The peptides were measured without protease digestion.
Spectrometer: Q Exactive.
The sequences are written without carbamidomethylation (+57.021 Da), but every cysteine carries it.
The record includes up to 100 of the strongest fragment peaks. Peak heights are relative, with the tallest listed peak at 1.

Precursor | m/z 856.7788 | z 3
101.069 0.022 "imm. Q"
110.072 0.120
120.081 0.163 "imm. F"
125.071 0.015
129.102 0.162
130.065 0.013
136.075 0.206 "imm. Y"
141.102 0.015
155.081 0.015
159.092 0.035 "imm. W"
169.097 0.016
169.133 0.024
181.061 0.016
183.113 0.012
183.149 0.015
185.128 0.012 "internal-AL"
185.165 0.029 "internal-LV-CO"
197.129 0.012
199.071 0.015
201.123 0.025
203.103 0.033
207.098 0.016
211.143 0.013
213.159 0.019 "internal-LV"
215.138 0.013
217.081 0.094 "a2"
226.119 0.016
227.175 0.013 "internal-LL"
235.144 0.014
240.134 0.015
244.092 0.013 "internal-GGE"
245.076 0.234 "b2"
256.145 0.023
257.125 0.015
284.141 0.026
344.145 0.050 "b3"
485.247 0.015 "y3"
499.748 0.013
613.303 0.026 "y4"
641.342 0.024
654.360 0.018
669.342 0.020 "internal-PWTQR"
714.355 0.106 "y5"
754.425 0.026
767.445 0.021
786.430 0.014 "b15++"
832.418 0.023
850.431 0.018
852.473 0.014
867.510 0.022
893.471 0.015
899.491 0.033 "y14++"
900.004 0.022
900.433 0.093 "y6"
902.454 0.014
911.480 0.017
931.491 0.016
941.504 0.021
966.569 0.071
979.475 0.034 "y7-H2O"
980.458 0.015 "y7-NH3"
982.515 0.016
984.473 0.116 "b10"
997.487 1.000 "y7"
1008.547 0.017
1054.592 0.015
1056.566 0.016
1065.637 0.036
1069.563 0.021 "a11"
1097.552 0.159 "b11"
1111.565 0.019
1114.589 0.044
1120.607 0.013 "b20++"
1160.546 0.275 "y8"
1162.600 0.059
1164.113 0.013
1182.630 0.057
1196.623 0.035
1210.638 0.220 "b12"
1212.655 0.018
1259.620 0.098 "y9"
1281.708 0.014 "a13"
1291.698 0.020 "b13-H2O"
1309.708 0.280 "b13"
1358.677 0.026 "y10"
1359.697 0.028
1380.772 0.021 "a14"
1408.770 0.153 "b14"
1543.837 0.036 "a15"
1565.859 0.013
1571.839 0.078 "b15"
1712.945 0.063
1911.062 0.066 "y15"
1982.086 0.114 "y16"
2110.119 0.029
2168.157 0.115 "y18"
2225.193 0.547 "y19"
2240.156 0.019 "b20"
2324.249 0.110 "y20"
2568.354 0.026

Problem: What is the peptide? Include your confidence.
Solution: DEVGGEALGRLLVVYPWTQRYF
How sure: 99%

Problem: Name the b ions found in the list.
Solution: b2, b3, b10, b11, b12, b13, b14, b15 and b20.